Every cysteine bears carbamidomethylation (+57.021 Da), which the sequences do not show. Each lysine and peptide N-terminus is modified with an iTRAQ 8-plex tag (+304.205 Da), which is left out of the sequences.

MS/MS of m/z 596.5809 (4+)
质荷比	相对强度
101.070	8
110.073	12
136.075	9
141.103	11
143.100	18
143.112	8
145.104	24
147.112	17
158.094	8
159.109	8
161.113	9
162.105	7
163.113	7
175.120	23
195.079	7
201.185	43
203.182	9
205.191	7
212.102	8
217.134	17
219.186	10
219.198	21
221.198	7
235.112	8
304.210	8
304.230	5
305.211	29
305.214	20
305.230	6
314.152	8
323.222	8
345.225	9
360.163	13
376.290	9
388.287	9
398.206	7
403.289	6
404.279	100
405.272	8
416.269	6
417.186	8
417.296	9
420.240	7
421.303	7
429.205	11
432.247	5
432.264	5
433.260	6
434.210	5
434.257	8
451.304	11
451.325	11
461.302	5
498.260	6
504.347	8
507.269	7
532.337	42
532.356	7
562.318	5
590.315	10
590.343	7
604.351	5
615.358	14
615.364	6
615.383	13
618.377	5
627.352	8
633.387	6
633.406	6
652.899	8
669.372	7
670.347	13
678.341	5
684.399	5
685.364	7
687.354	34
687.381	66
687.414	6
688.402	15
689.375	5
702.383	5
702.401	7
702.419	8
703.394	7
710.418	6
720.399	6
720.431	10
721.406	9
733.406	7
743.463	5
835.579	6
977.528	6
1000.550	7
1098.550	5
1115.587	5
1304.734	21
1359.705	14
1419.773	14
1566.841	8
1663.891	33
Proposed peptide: VQTSPFDGQKPGTSGLR, confident, 99%
Modified residues: only the fixed ones
Matched intensity: 41%
Backbone bonds with an ion: 12 of 16
Protein match: phosphoglucomutase (alpha-D-glucose-1,6-bisphosphate-dependent) (Ahy_A05g022320, A0A444Z2W0)
Location: 9-25
Peak assignments: 175.120 [y1], 345.225 [y3], 432.264 [y4], 590.315 [y6], 687.381 [y7], 1304.734 [y10], 1419.773 [y11], 1566.841 [y12], 1663.891 [y13], 404.279 [b1], 532.337 [b2], 633.387 [b3], 720.431 [b4], 158.094 [y1-NH3], 669.372 [y7-H2O], 670.347 [y7-NH3], 615.364 [y9-H2O²⁺], 615.383 [b3-H2O], 702.401 [b4-H2O], 703.394 [b4-NH3], 376.290 [a1], 504.347 [a2], 733.406 [internal-DGQK], 977.528 [internal-PFDGQK], 101.070 [Imm-Q], 305.211 [intact tag]

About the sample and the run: This one is from Arachis hypogaea. Recorded for this sample: run type: fraction series; material: shell; extract: high-pH reversed-phase peptide fraction; itraq channels: mixed treatment conditions. Digestion enzyme: trypsin. Instrument used: TripleTOF 5600.